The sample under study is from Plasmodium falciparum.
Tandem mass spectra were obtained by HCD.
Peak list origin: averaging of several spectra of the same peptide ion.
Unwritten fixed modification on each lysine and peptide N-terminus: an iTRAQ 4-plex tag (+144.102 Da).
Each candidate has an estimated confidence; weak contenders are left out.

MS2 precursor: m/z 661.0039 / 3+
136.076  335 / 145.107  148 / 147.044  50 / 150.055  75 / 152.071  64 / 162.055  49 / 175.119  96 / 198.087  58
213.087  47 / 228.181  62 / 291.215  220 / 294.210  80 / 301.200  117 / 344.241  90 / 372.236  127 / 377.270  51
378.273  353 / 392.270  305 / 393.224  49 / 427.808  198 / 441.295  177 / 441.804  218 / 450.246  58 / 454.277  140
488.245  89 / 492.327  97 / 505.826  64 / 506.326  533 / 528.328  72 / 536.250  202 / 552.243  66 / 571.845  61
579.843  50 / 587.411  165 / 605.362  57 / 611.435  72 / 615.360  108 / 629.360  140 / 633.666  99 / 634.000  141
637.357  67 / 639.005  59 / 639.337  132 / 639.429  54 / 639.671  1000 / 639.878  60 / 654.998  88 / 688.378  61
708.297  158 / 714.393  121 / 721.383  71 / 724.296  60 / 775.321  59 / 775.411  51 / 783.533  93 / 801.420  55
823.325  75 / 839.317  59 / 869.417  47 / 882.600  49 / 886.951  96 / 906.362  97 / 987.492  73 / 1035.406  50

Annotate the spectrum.
y1 175.12 | y4 536.25 | y6 708.30 | y7 823.33 | y14++ 869.42 | b3 587.41 | b3++ 294.21 | b5 783.53 | b5++ 392.27 | b6 882.60 | b6++ 441.80 | b7++ 506.33 | b8++ 579.84 | b9++ 637.36 | y8-CH4SO 906.36 | y9-CH4SO 1035.41 | precursor-CH4SO+++ 639.67 | precursor-H2O+++ 655.00 | internal AKP 441.30 | whole tag 145.11

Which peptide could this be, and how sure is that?
VAKPVVEM[+15.9949]DGDEMTR
Probability correct: 90%
Alternatives: VAKPVVEMDGDEM[+15.9949]TR 10%
The site of the modification is ambiguous.

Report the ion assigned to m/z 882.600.
The ion observed at m/z 882.600 is b6. It represents the first 6 residues (VAKPVV), charge 1+.